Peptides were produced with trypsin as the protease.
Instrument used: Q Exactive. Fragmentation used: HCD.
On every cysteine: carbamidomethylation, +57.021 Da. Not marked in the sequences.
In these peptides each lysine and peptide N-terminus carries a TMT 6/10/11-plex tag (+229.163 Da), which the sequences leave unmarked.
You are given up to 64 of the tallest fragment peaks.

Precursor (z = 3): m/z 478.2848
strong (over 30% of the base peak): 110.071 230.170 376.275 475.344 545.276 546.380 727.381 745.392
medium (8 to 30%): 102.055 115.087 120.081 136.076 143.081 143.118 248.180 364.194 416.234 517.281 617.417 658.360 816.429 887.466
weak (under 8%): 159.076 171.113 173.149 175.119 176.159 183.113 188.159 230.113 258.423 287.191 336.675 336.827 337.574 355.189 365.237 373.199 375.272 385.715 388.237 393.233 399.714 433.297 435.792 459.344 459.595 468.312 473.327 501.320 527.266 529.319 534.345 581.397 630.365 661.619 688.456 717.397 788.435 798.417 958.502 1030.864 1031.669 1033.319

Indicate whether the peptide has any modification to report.
No modification to report.

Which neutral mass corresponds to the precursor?
With 1.00728 as the proton mass, (m/z − 1.00728) × 3 = 1431.833 Da.

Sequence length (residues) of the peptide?
10 amino acid residues.

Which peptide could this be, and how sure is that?
GEELSAAAVK
Match confidence: high, 99%

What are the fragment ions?
102.055 (immonium E), 115.087 (int. AA-CO), 143.081 (int. AA), 143.118 (int. AV-CO), 159.076 (int. SA), 171.113 (int. AV), 230.113 (int. SAA), 230.170 (tag ion), 287.191 (b1), 376.275 (y1), 388.237 (a2), 416.234 (b2), 475.344 (y2), 517.281 (a3), 527.266 (b3-H2O), 545.276 (b3), 546.380 (y3), 617.417 (y4), 630.365 (a4), 658.360 (b4), 688.456 (y5), 717.397 (a5), 727.381 (b5-H2O), 745.392 (b5), 788.435 (a6), 798.417 (b6-H2O), 816.429 (b6), 887.466 (b7), 958.502 (b8)